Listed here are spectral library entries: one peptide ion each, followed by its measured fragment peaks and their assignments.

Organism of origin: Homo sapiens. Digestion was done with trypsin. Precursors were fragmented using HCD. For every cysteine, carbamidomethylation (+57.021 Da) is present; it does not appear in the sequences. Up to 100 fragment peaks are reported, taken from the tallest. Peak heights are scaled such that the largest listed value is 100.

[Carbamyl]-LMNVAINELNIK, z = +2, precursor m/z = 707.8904
120.081=13
125.190=7
129.102=71 = a1
130.086=13 = y1-NH3
136.076=11
143.099=7
147.113=29 = y1
148.063=7
157.097=53 = b1
159.092=7
169.134=14
170.059=7
172.637=7
173.128=18
175.119=21
186.124=31 = NV-CO internal
197.128=8
200.139=8 = IN-CO internal
201.123=18
206.430=7
212.566=8
214.118=21 = NV internal
217.137=23
221.430=7
226.118=8
228.134=20 = IN internal
229.118=15
230.633=7
242.527=7
244.092=30 = NE internal
245.132=13
246.091=77 = MN internal
260.197=29 = y2
285.156=16 = NVA internal
288.137=41 = b2
299.172=7 = AIN internal
300.138=14
314.636=7
315.154=10
336.780=7
337.047=8
343.254=7
345.159=8 = MNV internal
347.412=7
357.177=43 = INE internal
357.213=9 = y3-NH3
359.174=39
369.141=7
374.239=42 = y3
385.153=8 = b3-NH3
399.172=13
402.181=43 = b3
408.764=8
410.488=7
413.214=8
415.922=7
425.237=7
426.727=9
428.213=22 = AINE internal
429.234=16
430.170=8
458.242=8
469.465=7
471.219=22 = NELN internal
487.325=24 = y4
501.248=36 = b4
503.463=8
513.304=11
520.257=8
567.278=12
572.286=16 = b5
584.305=22
584.733=7
603.044=7
606.292=8
730.409=41 = y6
764.382=10
783.396=7
822.827=12
824.695=9
843.492=41 = y7
897.508=14 = y8-NH3
914.530=100 = y8
918.355=7
935.672=8
960.072=7
1009.819=7
1013.595=30 = y9
1127.648=21 = y10
1143.595=13
1150.873=11
1179.252=8
1182.707=7
1185.970=8
1189.103=11
1217.818=8
1268.665=9 = b11
1387.328=8
1407.743=8
1426.267=8
Match confidence: 0.99

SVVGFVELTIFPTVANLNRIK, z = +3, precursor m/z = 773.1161
160.117=3
187.108=33 = b2
187.144=4 = LT-CO internal
201.124=2 = TV internal
205.098=4 = GF internal
215.139=7 = LT internal
219.150=4 = FV-CO internal
229.118=7 = VE internal
241.155=3
243.134=3 = EL internal
244.165=5
247.145=2 = FV internal
259.144=2
261.160=4 = IF internal
268.167=1 = b3-H2O
276.170=2
286.175=4 = b3
289.154=3
304.166=18 = VGF internal
308.159=2
310.213=3
325.188=9 = b4-H2O
326.170=7 = ELT-H2O internal
342.203=2 = VEL internal
343.161=2
343.199=5 = b4
344.184=2 = ELT internal
373.187=5
375.241=3
376.187=4 = FVE internal
391.197=3
403.236=3 = VVGF internal
405.213=2
425.238=6
433.209=7 = GFVE internal
439.254=7
443.254=2
444.257=3
457.267=3 = ELTI internal
462.274=4 = a5
472.256=8 = b5-H2O
490.268=5 = b5
491.255=2
518.295=2
530.339=2 = y4
532.277=2
538.328=3
546.293=4
563.341=20 = y10 2+
572.315=5
586.325=2
590.326=1
629.333=7
636.875=21 = y11 2+
643.426=2 = y5
647.336=3
685.396=3
693.423=7 = y12 2+
693.914=5
703.394=1
724.398=2
728.398=5
742.410=7
743.941=12 = y13 2+
744.443=14 = y13 2+ iso1
754.359=1
757.472=7 = y6
760.417=2
776.403=2
791.978=2
800.481=14 = y14 2+
828.506=13 = y7
841.481=2
856.005=4 = y15-H2O 2+
856.492=4 = y15-NH3 2+
865.004=19 = y15 2+
865.505=24 = y15 2+ iso1
889.487=2
891.475=2
914.538=16 = y16 2+
927.571=6 = y8
979.558=2 = y17-NH3 2+
988.072=6 = y17 2+
988.558=6
992.561=1
997.579=4
1008.085=4
1016.583=17 = y18 2+
1028.627=7 = y9
1066.116=11 = y19 2+
1108.651=6 = y10-NH3
1125.675=100 = y10
1144.655=2
1255.718=3 = y11-NH3
1272.742=57 = y11
1385.824=14 = y12
1486.875=15 = y13
1599.970=3 = y14
1600.962=5 = y14 iso1
1730.020=4
Match confidence: 0.99

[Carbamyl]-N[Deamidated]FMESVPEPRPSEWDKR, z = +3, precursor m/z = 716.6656
120.081=37 = imm F
129.102=26
130.086=3
136.076=5
143.118=3
147.113=7
175.119=29 = y1
199.108=4 = PE-CO internal
214.087=4
226.119=4
227.103=4 = PE internal
234.124=3
244.129=5 = DK internal
245.092=4
246.156=12
255.171=8
259.074=3
262.119=11
272.103=11
276.167=11
277.085=11
290.114=40
303.214=99 = y2
328.130=6
345.157=8
346.107=7
364.118=3
419.139=12 = b3-H2O
420.122=5 = b3-NH3
435.225=3
437.149=22 = b3
445.176=4
476.247=4
488.286=5
514.251=5
545.244=6
548.179=7 = b4-H2O
549.166=3 = b4-NH3
566.192=6 = b4
571.216=4
577.293=7 = y9-NH3 2+
585.805=61 = y9 2+
588.816=5
589.226=4
589.316=7
605.291=4
606.292=4
608.289=4
617.204=5
618.188=4
635.213=11 = b5-H2O
651.313=3
688.256=3
689.331=7
689.661=12
695.286=3
695.334=4
695.663=5
698.414=5
698.853=100 = y11 2+
699.406=4
707.400=8
710.660=5 = parent-H2O 3+
710.936=3
733.383=10
744.433=4
747.364=3
748.387=17 = y12 2+
791.903=47 = y13 2+
801.944=5
815.401=4
846.469=11
847.409=7
847.484=6
847.917=12 = y14-NH3 2+
856.424=49 = y14 2+
861.917=3
863.390=4
866.468=5
868.395=20
897.942=17
912.429=3
917.451=8 = y7
929.941=15
946.503=3
992.427=3
1049.545=4
1089.487=12
1089.592=3
1094.490=28
1153.581=3 = y9-NH3
1176.617=5
1177.626=6
1193.557=5
1222.589=3
1280.590=11
1391.622=3
1409.632=11
1492.657=4
1556.671=3
Match confidence: 0.99